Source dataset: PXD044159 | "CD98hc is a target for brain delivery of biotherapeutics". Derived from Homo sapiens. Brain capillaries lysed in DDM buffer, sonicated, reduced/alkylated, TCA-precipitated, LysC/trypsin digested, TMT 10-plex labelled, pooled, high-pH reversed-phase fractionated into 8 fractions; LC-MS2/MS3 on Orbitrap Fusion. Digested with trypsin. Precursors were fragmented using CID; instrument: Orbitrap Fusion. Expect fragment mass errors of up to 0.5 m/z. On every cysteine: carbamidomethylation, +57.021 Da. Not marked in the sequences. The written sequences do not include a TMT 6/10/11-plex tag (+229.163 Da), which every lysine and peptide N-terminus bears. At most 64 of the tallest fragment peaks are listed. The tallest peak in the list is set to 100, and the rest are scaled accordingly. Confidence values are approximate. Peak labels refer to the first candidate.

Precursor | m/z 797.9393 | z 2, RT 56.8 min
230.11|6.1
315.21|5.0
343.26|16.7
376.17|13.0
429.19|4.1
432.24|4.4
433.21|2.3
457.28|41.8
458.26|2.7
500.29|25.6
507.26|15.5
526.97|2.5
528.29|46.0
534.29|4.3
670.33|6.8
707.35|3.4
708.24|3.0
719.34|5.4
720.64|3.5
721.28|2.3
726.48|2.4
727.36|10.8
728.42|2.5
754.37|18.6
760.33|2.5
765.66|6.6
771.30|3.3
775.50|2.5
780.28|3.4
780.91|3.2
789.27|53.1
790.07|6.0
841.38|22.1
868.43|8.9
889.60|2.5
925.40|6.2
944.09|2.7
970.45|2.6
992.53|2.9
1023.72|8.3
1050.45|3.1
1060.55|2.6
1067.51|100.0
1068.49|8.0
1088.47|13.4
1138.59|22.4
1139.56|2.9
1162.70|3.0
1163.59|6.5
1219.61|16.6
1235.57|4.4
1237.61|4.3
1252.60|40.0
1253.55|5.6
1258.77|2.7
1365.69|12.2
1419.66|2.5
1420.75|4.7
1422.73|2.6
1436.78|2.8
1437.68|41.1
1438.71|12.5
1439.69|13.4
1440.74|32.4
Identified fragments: y1 +K 376.17, y2 +M 507.26, y3 +Y 670.33, y4 +G 727.36, y5 +N 841.38, y6 +E 970.45, y7 +P 1067.51, y7^2 534.29, y8 +A 1138.59, y9 +N 1252.60, b1 +L 343.26, b2 +N 457.28, b3 +A 528.29, b5 +PE 754.37, b6 +N 868.43, b7 +G 925.40, b8 +Y 1088.47, b9 +M 1219.61, y7-NH3 1050.45, y9-NH3 1235.57, a1 315.21, a2 429.19, a3 500.29, a5 726.48, a8 1060.55, p-H2O^2 789.27, b2 isotope 458.26, y4 isotope 728.42, y7 isotope 1068.49, y8 isotope 1139.56, y9 isotope 1253.55
Assignment: LNAPENGYMK, 99%
PTMs: only the fixed ones | Chemical formula: C65[13C]8H117N15[15N]2O20S | Calculated mass: 1593.8591 Da | Precursor mass error: +3.1 ppm | Matched intensity: 71% | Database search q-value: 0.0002 | Protein match: Sushi repeat-containing protein SRPX (SRPX, P78539) | Location: 265-274 | Measured neutral mass: 1593.864 Da | Residues whose order the peaks leave open: none